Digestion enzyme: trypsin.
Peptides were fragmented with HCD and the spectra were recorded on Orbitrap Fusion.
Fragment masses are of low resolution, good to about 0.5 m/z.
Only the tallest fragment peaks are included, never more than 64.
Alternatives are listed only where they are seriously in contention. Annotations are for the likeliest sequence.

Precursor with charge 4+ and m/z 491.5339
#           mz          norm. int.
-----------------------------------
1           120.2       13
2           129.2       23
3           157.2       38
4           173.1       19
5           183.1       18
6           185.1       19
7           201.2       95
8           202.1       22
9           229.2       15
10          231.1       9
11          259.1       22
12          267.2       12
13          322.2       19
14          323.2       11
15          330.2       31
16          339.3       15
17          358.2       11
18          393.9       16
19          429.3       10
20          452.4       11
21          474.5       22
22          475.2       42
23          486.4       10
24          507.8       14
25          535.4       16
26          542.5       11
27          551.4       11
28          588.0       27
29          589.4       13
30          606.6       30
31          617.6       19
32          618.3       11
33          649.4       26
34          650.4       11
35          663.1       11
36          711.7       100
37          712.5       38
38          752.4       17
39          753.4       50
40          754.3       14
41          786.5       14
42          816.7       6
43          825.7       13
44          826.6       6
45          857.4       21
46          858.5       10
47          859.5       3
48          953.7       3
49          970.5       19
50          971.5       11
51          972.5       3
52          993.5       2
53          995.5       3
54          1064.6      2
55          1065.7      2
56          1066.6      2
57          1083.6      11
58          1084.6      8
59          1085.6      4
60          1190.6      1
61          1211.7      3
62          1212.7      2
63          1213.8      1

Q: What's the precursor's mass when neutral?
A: It is 1962.106 Da, since (m/z − 1.00728) × 4 gives that value.

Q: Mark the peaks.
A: y5 535.4, y6 649.4, y7 786.5, y7^2+ 393.9, y8 857.4, y8^2+ 429.3, y9 970.5, y10 1083.6, y10^2+ 542.5, y11 1211.7, y11^2+ 606.6, y12^2+ 663.1, y13^2+ 711.7, y14^3+ 507.8, y15^2+ 825.7, y17^3+ 617.6, b2 185.1, b7 752.4, b9 993.5, b11^2+ 589.4, y15-H2O^2+ 816.7, a2 157.2, Imm-F 120.2, y6 13C 650.4, y8 13C 858.5, y9 13C 971.5, y10 13C 1084.6, y11 13C 1212.7

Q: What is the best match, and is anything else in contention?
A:
- LAEEVPLKILAHNGFVGR 99%

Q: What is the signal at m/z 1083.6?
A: What appears at m/z 1083.6 is y10, namely the last 10 residues (ILAHNGFVGR), charge 1+.

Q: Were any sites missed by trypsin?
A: 1 altogether: after K8.